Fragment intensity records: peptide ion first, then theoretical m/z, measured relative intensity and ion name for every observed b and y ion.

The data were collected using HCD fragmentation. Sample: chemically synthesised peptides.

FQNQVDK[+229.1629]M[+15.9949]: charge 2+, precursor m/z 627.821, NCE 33
166.053,100 y(1)
276.134,1000 b(2)
390.177,180 b(3)
518.236,220 b(4)
523.311,410 y(2)
545.298,110 b(7)++
638.338,960 y(3)
737.406,590 y(4)
865.465,210 y(5)
979.508,610 y(6)

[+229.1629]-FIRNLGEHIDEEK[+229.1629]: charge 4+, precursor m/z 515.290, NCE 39
323.716,50 b(3)++
376.276,650 y(1)
377.239,100 b(1)
380.737,50 b(4)++
399.563,60 b(8)+++
465.790,120 b(6)++
475.600,60 b(10)+++
490.323,60 b(2)
505.318,210 y(2)
530.311,1000 b(7)++
598.841,350 b(8)++
634.361,240 y(3)
712.896,60 b(10)++
749.388,370 y(4)
862.472,60 y(5)
1059.615,170 b(7)

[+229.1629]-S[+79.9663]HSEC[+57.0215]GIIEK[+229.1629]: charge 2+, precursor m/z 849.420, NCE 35
376.276,1000 y(1)
397.169,260 b(1)
505.318,690 y(2)
618.402,760 y(3)
731.486,110 y(4)
788.508,220 y(5)
948.539,430 y(6)
1077.581,300 y(7)
1164.613,330 y(8)
1301.672,230 y(9)

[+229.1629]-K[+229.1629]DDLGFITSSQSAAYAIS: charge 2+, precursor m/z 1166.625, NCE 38
219.134,84 y(2)
587.428,193 b(1)
702.455,386 b(2)
718.414,494 b(9)++
761.930,361 b(10)++
817.482,1000 b(3)
825.959,915 b(11)++
869.475,952 b(12)++
904.993,530 b(13)++
930.566,169 b(4)
940.512,542 b(14)++
987.588,253 b(5)
1022.044,60 b(15)++
1134.656,590 b(6)
1247.740,398 b(7)
1348.788,120 b(8)
1435.820,60 b(9)
1522.852,36 b(10)